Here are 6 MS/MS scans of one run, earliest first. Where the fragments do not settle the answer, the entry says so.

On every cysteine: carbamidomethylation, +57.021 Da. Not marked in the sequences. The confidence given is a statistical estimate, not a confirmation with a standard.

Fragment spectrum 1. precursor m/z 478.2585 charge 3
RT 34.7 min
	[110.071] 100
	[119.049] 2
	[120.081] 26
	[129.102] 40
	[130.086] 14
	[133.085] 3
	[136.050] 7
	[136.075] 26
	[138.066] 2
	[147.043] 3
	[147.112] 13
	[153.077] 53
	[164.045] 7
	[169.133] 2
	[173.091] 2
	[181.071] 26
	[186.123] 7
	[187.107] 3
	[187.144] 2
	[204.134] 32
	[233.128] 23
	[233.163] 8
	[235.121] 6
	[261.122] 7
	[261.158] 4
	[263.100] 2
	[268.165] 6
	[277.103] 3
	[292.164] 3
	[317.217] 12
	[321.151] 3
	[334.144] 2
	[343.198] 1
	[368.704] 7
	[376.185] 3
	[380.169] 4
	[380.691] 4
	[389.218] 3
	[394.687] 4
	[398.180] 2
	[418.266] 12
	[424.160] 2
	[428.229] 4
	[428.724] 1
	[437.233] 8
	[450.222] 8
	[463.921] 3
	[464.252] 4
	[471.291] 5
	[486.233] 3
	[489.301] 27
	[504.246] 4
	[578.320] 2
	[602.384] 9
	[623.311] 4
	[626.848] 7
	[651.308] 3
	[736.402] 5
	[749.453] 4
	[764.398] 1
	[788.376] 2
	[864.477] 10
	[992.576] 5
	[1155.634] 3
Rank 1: [Carbamyl]-HPYKDFIATLGK 99%
Source protein: Prostatic acid phosphatase (ACP3, P15309)
Protein's organism: Homo sapiens
Stretches of unproven order: none
Interpreted peaks:
	[110.071] 100 = immonium H
	[119.049] 2 = unknown
	[120.081] 26 = immonium F
	[129.102] 40 = y1-18
	[130.086] 14 = y1-17
	[133.085] 3 = unknown
	[136.050] 7 = unknown
	[136.075] 26 = immonium Y
	[138.066] 2 = unknown
	[147.043] 3 = unknown
	[147.112] 13 = y1
	[153.077] 53 = a1
	[164.045] 7 = unknown
	[169.133] 2 = unknown
	[173.091] 2 = AT internal
	[181.071] 26 = b1
	[186.123] 7 = y2-18
	[187.107] 3 = y2-17
	[187.144] 2 = unknown
	[204.134] 32 = y2
	[233.128] 23 = PY-28 internal
	[233.163] 8 = FI-28 internal
	[235.121] 6 = unknown
	[261.122] 7 = PY internal
	[261.158] 4 = FI internal
	[263.100] 2 = DF internal
	[268.165] 6 = unknown
	[277.103] 3 = unknown
	[292.164] 3 = YK internal
	[317.217] 12 = y3
	[321.151] 3 = unknown
	[334.144] 2 = b5-17(2+)
	[343.198] 1 = ATLG internal
	[368.704] 7 = unknown
	[376.185] 3 = DFI internal
	[380.169] 4 = unknown
	[380.691] 4 = unknown
	[389.218] 3 = PYK internal
	[394.687] 4 = unknown
	[398.180] 2 = unknown
	[418.266] 12 = y4
	[424.160] 2 = unknown
	[428.229] 4 = unknown
	[428.724] 1 = unknown
	[437.233] 8 = unknown
	[450.222] 8 = unknown
	[463.921] 3 = unknown
	[464.252] 4 = unknown
	[471.291] 5 = y5-18
	[486.233] 3 = unknown
	[489.301] 27 = y5
	[504.246] 4 = PYKD internal
	[578.320] 2 = y10(2+)
	[602.384] 9 = y6
	[623.311] 4 = unknown
	[626.848] 7 = y11(2+)
	[651.308] 3 = PYKDF internal
	[736.402] 5 = unknown
	[749.453] 4 = y7
	[764.398] 1 = PYKDFI internal
	[788.376] 2 = unknown
	[864.477] 10 = y8
	[992.576] 5 = y9
	[1155.634] 3 = y10

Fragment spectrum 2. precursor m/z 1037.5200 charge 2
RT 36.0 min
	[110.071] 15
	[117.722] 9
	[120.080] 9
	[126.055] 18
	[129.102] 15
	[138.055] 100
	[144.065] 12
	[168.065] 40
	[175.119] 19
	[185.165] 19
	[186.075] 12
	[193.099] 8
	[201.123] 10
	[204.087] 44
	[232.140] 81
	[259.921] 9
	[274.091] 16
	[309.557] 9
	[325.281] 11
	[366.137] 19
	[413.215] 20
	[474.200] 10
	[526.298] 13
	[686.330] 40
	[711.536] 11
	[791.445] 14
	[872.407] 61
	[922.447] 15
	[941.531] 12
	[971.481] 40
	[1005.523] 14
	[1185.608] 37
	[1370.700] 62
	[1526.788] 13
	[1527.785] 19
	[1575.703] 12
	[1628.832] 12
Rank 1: VLSM[Oxidation]TGVGQTLVWCLHKE 90%
Source protein: GTP cyclohydrolase 1 feedback regulatory protein (GCHFR, P30047)
Protein's organism: Homo sapiens
Stretches of unproven order: V1-T5, G6-V7, G8-Q9, T10-L11, H16-E18
Interpreted peaks:
	[110.071] 15 = immonium H
	[117.722] 9 = unknown
	[120.080] 9 = unknown
	[126.055] 18 = unknown
	[129.102] 15 = unknown
	[138.055] 100 = unknown
	[144.065] 12 = unknown
	[168.065] 40 = unknown
	[175.119] 19 = unknown
	[185.165] 19 = a2
	[186.075] 12 = unknown
	[193.099] 8 = unknown
	[201.123] 10 = unknown
	[204.087] 44 = unknown
	[232.140] 81 = unknown
	[259.921] 9 = unknown
	[274.091] 16 = unknown
	[309.557] 9 = unknown
	[325.281] 11 = unknown
	[366.137] 19 = unknown
	[413.215] 20 = y3
	[474.200] 10 = unknown
	[526.298] 13 = y4
	[686.330] 40 = y5
	[711.536] 11 = unknown
	[791.445] 14 = unknown
	[872.407] 61 = y6
	[922.447] 15 = y16-18(2+)
	[941.531] 12 = unknown
	[971.481] 40 = y7
	[1005.523] 14 = precursor-64(2+)
	[1185.608] 37 = y9
	[1370.700] 62 = y11
	[1526.788] 13 = y13
	[1527.785] 19 = y13 isotope
	[1575.703] 12 = unknown
	[1628.832] 12 = unknown

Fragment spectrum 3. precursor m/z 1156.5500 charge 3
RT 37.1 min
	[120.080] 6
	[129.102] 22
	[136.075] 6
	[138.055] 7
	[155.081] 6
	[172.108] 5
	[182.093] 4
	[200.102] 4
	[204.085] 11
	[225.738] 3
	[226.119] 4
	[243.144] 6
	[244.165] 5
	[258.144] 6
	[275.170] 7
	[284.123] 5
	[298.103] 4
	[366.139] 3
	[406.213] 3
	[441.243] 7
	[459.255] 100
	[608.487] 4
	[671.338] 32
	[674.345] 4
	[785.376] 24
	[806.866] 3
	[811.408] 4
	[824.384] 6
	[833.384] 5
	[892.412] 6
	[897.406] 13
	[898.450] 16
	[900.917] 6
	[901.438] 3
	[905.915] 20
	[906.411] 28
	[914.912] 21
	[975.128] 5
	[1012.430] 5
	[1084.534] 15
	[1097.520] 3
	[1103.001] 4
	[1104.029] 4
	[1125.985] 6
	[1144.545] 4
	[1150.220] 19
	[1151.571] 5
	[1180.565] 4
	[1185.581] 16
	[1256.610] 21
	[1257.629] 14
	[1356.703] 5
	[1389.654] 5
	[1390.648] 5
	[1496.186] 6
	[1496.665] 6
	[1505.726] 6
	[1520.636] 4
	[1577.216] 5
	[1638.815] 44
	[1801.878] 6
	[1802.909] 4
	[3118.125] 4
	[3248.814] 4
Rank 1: QADSGSSEEKQLYNKYPDAVATWLNPDPSQK isolated at M+1 90%
Source protein: Osteopontin (SPP1, P10451)
Protein's organism: Homo sapiens
Stretches of unproven order: Q1-A2, D3-L12, Y13-K15, P17-V20, P26-D27, P28-S29, Q30-K31
Interpreted peaks:
	[120.080] 6 = unknown
	[129.102] 22 = y1-18
	[136.075] 6 = immonium Y
	[138.055] 7 = unknown
	[155.081] 6 = unknown
	[172.108] 5 = a2
	[182.093] 4 = b2-18
	[200.102] 4 = b2
	[204.085] 11 = unknown
	[225.738] 3 = unknown
	[226.119] 4 = unknown
	[243.144] 6 = NK internal
	[244.165] 5 = unknown
	[258.144] 6 = y2-17
	[275.170] 7 = y2
	[284.123] 5 = PDA internal
	[298.103] 4 = b3-17
	[366.139] 3 = unknown
	[406.213] 3 = unknown
	[441.243] 7 = y4-18
	[459.255] 100 = y4
	[608.487] 4 = unknown
	[671.338] 32 = y6
	[674.345] 4 = unknown
	[785.376] 24 = y7
	[806.866] 3 = unknown
	[811.408] 4 = y15-17(2+)
	[824.384] 6 = b15-18(2+)
	[833.384] 5 = b15(2+)
	[892.412] 6 = unknown
	[897.406] 13 = unknown
	[898.450] 16 = y8
	[900.917] 6 = unknown
	[901.438] 3 = y16(2+)
	[905.915] 20 = b16-18(2+)
	[906.411] 28 = b16-17(2+)
	[914.912] 21 = b16(2+)
	[975.128] 5 = unknown
	[1012.430] 5 = b18-17(2+)
	[1084.534] 15 = y9
	[1097.520] 3 = unknown
	[1103.001] 4 = unknown
	[1104.029] 4 = y19(2+)
	[1125.985] 6 = unknown
	[1144.545] 4 = unknown
	[1150.220] 19 = precursor-18(3+)
	[1151.571] 5 = y20-18(2+)
	[1180.565] 4 = unknown
	[1185.581] 16 = y10
	[1256.610] 21 = y11
	[1257.629] 14 = unknown
	[1356.703] 5 = unknown
	[1389.654] 5 = b25-18(2+)
	[1390.648] 5 = unknown
	[1496.186] 6 = b27-17(2+)
	[1496.665] 6 = unknown
	[1505.726] 6 = unknown
	[1520.636] 4 = b14-17
	[1577.216] 5 = unknown
	[1638.815] 44 = y15
	[1801.878] 6 = y16
	[1802.909] 4 = unknown
	[3118.125] 4 = unknown
	[3248.814] 4 = unknown

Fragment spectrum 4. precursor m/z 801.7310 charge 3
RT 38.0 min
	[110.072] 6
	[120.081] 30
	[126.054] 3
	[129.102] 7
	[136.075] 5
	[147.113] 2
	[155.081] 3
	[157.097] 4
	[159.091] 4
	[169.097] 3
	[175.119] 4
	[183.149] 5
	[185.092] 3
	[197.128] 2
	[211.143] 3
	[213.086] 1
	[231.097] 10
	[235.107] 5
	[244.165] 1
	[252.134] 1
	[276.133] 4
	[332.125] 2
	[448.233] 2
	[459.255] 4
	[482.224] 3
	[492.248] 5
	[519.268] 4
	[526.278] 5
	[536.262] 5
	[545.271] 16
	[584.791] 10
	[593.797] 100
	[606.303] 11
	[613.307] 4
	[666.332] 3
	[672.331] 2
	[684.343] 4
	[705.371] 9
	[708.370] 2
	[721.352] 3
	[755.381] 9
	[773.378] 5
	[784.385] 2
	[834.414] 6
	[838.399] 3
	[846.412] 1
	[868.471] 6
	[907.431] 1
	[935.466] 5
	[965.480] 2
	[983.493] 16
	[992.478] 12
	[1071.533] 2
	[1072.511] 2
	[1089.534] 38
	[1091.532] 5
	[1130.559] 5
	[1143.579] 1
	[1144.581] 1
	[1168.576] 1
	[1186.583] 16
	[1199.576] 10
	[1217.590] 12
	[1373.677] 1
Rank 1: FQLHSAALDFSPPGTEVSALCR 99%
Source protein: C-type lectin domain family 14 member A (CLEC14A, Q86T13)
Protein's organism: Homo sapiens
Stretches of unproven order: F1-Q2, L3-H4, L20-C21
Interpreted peaks:
	[110.072] 6 = immonium H
	[120.081] 30 = immonium F
	[126.054] 3 = unknown
	[129.102] 7 = unknown
	[136.075] 5 = unknown
	[147.113] 2 = unknown
	[155.081] 3 = PG internal
	[157.097] 4 = SP-28 internal
	[159.091] 4 = unknown
	[169.097] 3 = unknown
	[175.119] 4 = y1
	[183.149] 5 = unknown
	[185.092] 3 = SP internal
	[197.128] 2 = unknown
	[211.143] 3 = unknown
	[213.086] 1 = TE-18 internal
	[231.097] 10 = TE internal
	[235.107] 5 = FS internal
	[244.165] 1 = unknown
	[252.134] 1 = PPG internal
	[276.133] 4 = b2
	[332.125] 2 = unknown
	[448.233] 2 = y3
	[459.255] 4 = unknown
	[482.224] 3 = PPGTE internal
	[492.248] 5 = b9(2+)
	[519.268] 4 = y4
	[526.278] 5 = b4
	[536.262] 5 = y10-18(2+)
	[545.271] 16 = y10(2+)
	[584.791] 10 = y11-18(2+)
	[593.797] 100 = y11(2+)
	[606.303] 11 = y5
	[613.307] 4 = b5
	[666.332] 3 = b6-18
	[672.331] 2 = unknown
	[684.343] 4 = b6
	[705.371] 9 = y6
	[708.370] 2 = unknown
	[721.352] 3 = unknown
	[755.381] 9 = b7
	[773.378] 5 = unknown
	[784.385] 2 = unknown
	[834.414] 6 = y7
	[838.399] 3 = unknown
	[846.412] 1 = unknown
	[868.471] 6 = b8
	[907.431] 1 = unknown
	[935.466] 5 = y8
	[965.480] 2 = b9-18
	[983.493] 16 = b9
	[992.478] 12 = y9
	[1071.533] 2 = y10-18
	[1072.511] 2 = y10-17
	[1089.534] 38 = y10
	[1091.532] 5 = unknown
	[1130.559] 5 = b10
	[1143.579] 1 = unknown
	[1144.581] 1 = unknown
	[1168.576] 1 = y11-18
	[1186.583] 16 = y11
	[1199.576] 10 = b11-18
	[1217.590] 12 = b11
	[1373.677] 1 = unknown

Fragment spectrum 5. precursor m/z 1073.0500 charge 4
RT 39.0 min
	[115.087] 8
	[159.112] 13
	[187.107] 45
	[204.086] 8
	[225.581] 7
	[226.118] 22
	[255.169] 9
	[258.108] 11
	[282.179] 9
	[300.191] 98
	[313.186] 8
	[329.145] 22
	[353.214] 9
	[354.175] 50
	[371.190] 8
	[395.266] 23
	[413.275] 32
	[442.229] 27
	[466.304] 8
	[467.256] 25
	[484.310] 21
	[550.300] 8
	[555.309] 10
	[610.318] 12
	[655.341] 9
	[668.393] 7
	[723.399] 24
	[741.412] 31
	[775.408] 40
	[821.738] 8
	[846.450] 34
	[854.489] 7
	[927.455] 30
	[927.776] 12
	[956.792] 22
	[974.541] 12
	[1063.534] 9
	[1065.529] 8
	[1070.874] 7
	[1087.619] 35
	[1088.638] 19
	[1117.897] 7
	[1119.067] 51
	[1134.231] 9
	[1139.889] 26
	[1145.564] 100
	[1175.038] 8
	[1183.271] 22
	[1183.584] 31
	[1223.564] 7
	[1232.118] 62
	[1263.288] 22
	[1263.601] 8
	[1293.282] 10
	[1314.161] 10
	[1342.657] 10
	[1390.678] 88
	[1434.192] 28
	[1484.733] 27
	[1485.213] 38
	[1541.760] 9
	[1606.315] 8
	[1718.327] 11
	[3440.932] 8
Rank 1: SVLLAQELPQQLTSPGYPEPYGKGQESSTDIKAPEGFAVR isolated at M+1 80% or SVLLAQELPQ[Deamidated]QLTSPGYPEPYGKGQESSTDIKAPEGFAVR 5%
Source protein: Complement C1r subcomponent-like protein (C1RL, Q9NZP8)
Protein's organism: Homo sapiens
Interpreted peaks (best match):
	[115.087] 8 = unknown
	[159.112] 13 = a2
	[187.107] 45 = b2
	[204.086] 8 = unknown
	[225.581] 7 = unknown
	[226.118] 22 = PQ internal
	[255.169] 9 = unknown
	[258.108] 11 = QE internal
	[282.179] 9 = b3-18
	[300.191] 98 = b3
	[313.186] 8 = LAQ internal
	[329.145] 22 = AQE internal
	[353.214] 9 = unknown
	[354.175] 50 = PQQ internal
	[371.190] 8 = QEL internal
	[395.266] 23 = b4-18
	[413.275] 32 = b4
	[442.229] 27 = LAQE internal
	[466.304] 8 = b5-18
	[467.256] 25 = unknown
	[484.310] 21 = b5
	[550.300] 8 = unknown
	[555.309] 10 = unknown
	[610.318] 12 = unknown
	[655.341] 9 = PQQLTS internal
	[668.393] 7 = unknown
	[723.399] 24 = b7-18
	[741.412] 31 = b7
	[775.408] 40 = y7
	[821.738] 8 = y23(3+)
	[846.450] 34 = y8
	[854.489] 7 = b8
	[927.455] 30 = y26(3+)
	[927.776] 12 = unknown
	[956.792] 22 = unknown
	[974.541] 12 = y9
	[1063.534] 9 = unknown
	[1065.529] 8 = unknown
	[1070.874] 7 = unknown
	[1087.619] 35 = y10
	[1088.638] 19 = unknown
	[1117.897] 7 = unknown
	[1119.067] 51 = y21(2+)
	[1134.231] 9 = unknown
	[1139.889] 26 = unknown
	[1145.564] 100 = y32(3+)
	[1175.038] 8 = unknown
	[1183.271] 22 = y33(3+)
	[1183.584] 31 = y22(2+)
	[1223.564] 7 = unknown
	[1232.118] 62 = y23(2+)
	[1263.288] 22 = unknown
	[1263.601] 8 = unknown
	[1293.282] 10 = unknown
	[1314.161] 10 = unknown
	[1342.657] 10 = unknown
	[1390.678] 88 = y26(2+)
	[1434.192] 28 = y27(2+)
	[1484.733] 27 = y28(2+)
	[1485.213] 38 = unknown
	[1541.760] 9 = unknown
	[1606.315] 8 = unknown
	[1718.327] 11 = unknown
	[3440.932] 8 = unknown

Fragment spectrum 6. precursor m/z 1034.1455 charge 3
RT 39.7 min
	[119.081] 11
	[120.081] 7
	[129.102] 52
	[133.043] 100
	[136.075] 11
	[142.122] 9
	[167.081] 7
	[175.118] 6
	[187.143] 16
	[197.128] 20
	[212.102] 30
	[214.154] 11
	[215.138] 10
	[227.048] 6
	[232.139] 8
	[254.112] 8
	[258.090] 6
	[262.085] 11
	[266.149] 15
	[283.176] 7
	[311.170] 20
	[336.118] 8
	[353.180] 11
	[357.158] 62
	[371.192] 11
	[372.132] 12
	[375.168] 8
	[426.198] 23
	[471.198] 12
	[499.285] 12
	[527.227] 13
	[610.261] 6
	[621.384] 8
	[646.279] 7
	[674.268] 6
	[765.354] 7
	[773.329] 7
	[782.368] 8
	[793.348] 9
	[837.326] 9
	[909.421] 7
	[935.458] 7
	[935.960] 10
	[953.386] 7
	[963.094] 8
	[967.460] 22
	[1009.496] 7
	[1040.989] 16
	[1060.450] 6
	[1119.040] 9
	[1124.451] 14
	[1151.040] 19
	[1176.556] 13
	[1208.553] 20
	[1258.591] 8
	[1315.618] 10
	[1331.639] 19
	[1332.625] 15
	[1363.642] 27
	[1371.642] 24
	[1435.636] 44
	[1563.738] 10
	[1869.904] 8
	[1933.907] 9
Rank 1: ITCPNVDGYFPSSVKPTITWYM[Oxidation]GCYK 90%
Source protein: Interleukin-1 receptor accessory protein (IL1RAP, Q9NPH3)
Protein's organism: Homo sapiens
Stretches of unproven order: I1-T2, P4-V6, G8-Y9, P11-V14, P16-I18, T19-W20, G23-K26
Interpreted peaks:
	[119.081] 11 = unknown
	[120.081] 7 = immonium F
	[129.102] 52 = y1-18
	[133.043] 100 = immonium C(cam)
	[136.075] 11 = immonium Y
	[142.122] 9 = unknown
	[167.081] 7 = unknown
	[175.118] 6 = unknown
	[187.143] 16 = a2
	[197.128] 20 = b2-18
	[212.102] 30 = unknown
	[214.154] 11 = unknown
	[215.138] 10 = b2
	[227.048] 6 = unknown
	[232.139] 8 = unknown
	[254.112] 8 = unknown
	[258.090] 6 = unknown
	[262.085] 11 = unknown
	[266.149] 15 = unknown
	[283.176] 7 = unknown
	[311.170] 20 = PNV internal
	[336.118] 8 = DGY internal
	[353.180] 11 = unknown
	[357.158] 62 = b3-18
	[371.192] 11 = PSSV internal
	[372.132] 12 = CPN internal
	[375.168] 8 = b3
	[426.198] 23 = PNVD internal
	[471.198] 12 = CPNV internal
	[499.285] 12 = PSSVK internal
	[527.227] 13 = y4
	[610.261] 6 = y9-18(2+)
	[621.384] 8 = unknown
	[646.279] 7 = PNVDGY internal
	[674.268] 6 = y5
	[765.354] 7 = unknown
	[773.329] 7 = y6-64
	[782.368] 8 = y12(2+)
	[793.348] 9 = unknown
	[837.326] 9 = y6
	[909.421] 7 = y23(3+)
	[935.458] 7 = y16-64(2+)
	[935.960] 10 = y16-64(2+) isotope
	[953.386] 7 = unknown
	[963.094] 8 = unknown
	[967.460] 22 = y16(2+)
	[1009.496] 7 = unknown
	[1040.989] 16 = y17(2+)
	[1060.450] 6 = y8-64
	[1119.040] 9 = y19-64(2+)
	[1124.451] 14 = y8
	[1151.040] 19 = y19(2+)
	[1176.556] 13 = y20-64(2+)
	[1208.553] 20 = y20(2+)
	[1258.591] 8 = unknown
	[1315.618] 10 = unknown
	[1331.639] 19 = y23-64(2+)
	[1332.625] 15 = unknown
	[1363.642] 27 = y23(2+)
	[1371.642] 24 = y11-64
	[1435.636] 44 = y11
	[1563.738] 10 = y12
	[1869.904] 8 = unknown
	[1933.907] 9 = y16

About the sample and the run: organism=Homo sapiens. Experimental condition: material: urine; clinical group: healthy; extract: protein fraction (ultrafiltration retentate, digested); fraction: fraction 6; method: LC-MS/MS, Q Exactive. Fragmented using HCD.